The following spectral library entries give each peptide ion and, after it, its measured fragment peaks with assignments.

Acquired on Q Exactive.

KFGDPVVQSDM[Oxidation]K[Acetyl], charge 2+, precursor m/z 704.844
(169.133 5.72); (197.128 8.59); (199.071 4.24); (203.066 5.40); (212.139 8.31); (217.082 7.40); (228.134 10.30); (230.150 4.16); (231.149 7.26); (258.162 4.08) b2-H2O
(259.143 4.36) b2-NH3; (276.171 10.75) b2; (296.197 7.00) internal PVV; (304.113 12.71); (320.124 5.32) internal FGD; (327.167 4.96); (333.193 5.40) b3; (345.178 4.56); (369.176 6.35) internal GDPV; (402.212 5.91)
(414.154 9.63); (415.145 7.20); (420.223 4.31) a4; (424.254 10.18) internal PVVQ; (430.204 7.83) b4-H2O; (431.192 14.86) b4-NH3; (432.164 17.35); (448.219 84.67) b4; (468.244 8.77); (511.287 5.10) internal PVVQS
(516.245 6.77); (531.240 14.62); (542.256 6.67); (543.246 5.11); (560.266 10.68); (587.792 5.64); (596.304 3.78); (615.313 6.62); (616.336 5.51); (626.314 15.42) internal PVVQSD
(634.326 5.76); (641.326 4.73); (642.833 34.84); (643.332 37.67); (651.838 49.68); (659.335 7.12); (709.352 4.58); (710.341 4.07); (715.414 5.46) a7; (727.361 48.51)
(743.408 38.09) b7; (837.446 21.88); (854.444 5.18) b8-NH3; (855.456 55.42); (871.467 17.80) b8; (899.409 3.89); (958.496 7.05) b9; (1009.494 8.34); (1027.505 16.98); (1046.475 4.73)
(1073.525 19.07) b10; (1156.561 15.28) b11-CH4SO; (1157.558 15.50) b11-CH4SO 13C; (1174.573 100.00)
Confidence in the match: 0.99